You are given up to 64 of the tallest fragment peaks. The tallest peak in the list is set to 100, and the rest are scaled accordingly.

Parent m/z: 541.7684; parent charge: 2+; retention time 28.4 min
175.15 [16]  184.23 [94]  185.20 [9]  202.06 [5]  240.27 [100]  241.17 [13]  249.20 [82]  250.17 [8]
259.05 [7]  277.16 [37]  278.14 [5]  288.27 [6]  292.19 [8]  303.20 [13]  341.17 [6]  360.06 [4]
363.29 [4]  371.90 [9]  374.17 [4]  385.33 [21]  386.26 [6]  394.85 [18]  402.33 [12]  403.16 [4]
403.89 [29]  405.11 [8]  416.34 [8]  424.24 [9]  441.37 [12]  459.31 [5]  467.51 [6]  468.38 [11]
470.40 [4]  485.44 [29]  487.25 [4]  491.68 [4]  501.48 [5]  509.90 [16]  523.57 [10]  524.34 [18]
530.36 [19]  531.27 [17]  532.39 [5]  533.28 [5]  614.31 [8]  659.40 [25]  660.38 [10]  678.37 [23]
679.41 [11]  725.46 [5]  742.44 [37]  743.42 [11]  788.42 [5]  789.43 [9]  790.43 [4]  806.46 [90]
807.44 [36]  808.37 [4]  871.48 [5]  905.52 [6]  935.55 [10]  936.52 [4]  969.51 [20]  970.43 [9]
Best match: IYQM(ox)DIQR
Conf.: almost certain
Modifications: oxidation on M4; Elemental formula: C46H75N13O15S; Theoretical neutral mass: 1081.5226 Da; Precursor mass error: -0.4 ppm; Share of listed intensity explained: 44%; Bond coverage: 7 of 7; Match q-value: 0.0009; Precursor neutral mass: 1081.522 Da; Residues whose order the peaks leave open: none
Annotated peaks: y(1) (175.15) | a(2) (249.20) | b(2) (277.16) | y(2) (303.20) | y(6)-H2O++ (394.85) | y(6)++ (403.89) | y(3) (416.34) | y(7)++ (485.44) | y(4) (531.27) | y(4) isotope (532.39) | y(5) (678.37) | y(5) isotope (679.41) | y(6)-H2O (788.42) | y(6)-NH3 (789.43) | y(6)-NH3 isotope (790.43) | y(6) (806.46) | y(6) isotope (807.44) | y(7) (969.51) | y(7) isotope (970.43)

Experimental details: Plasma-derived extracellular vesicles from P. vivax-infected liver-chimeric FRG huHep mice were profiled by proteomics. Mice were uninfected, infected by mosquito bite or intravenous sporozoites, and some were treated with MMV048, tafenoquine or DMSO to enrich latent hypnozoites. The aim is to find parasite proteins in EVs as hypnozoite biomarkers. Conditions of this sample: material: plasma extracellular vesicles. Proteins were cut into peptides with trypsin. Fragmentation: HCD; instrument: Orbitrap Fusion Lumos. MS2 resolution: low (0.5 m/z tolerance).